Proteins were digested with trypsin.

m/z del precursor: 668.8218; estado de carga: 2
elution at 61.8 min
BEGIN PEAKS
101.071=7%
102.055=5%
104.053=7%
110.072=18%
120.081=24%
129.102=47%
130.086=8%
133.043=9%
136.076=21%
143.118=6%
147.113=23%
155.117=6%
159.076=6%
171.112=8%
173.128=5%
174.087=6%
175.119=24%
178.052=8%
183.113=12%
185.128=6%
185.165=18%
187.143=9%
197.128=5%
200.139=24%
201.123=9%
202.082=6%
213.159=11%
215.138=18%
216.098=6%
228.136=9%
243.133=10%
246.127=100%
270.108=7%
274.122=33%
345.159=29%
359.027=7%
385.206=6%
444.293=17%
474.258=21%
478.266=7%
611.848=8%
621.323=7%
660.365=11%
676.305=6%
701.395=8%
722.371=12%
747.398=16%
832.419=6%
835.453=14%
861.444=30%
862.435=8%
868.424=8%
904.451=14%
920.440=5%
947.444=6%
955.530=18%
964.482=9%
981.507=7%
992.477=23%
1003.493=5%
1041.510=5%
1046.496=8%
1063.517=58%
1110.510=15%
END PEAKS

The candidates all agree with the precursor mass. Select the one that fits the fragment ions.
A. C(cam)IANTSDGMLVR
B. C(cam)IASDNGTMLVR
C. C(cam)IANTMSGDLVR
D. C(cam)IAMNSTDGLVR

Selected: D, C(cam)IAMNSTDGLVR. Per candidate, the matched b and y ions number 5 for A, 5 for B, 5 for C and 9 for D.

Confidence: 99%
Fragment assignments: 175.12 -> y1; 444.29 -> y4; 660.37 -> y6; 747.40 -> y7; 861.44 -> y8; 992.48 -> y9; 1063.52 -> y10; 274.12 -> b2; 345.16 -> b3; 1046.50 -> y10-NH3; 133.04 -> a1; 246.13 -> a2; 385.21 -> DGLV internal; 104.05 -> imm M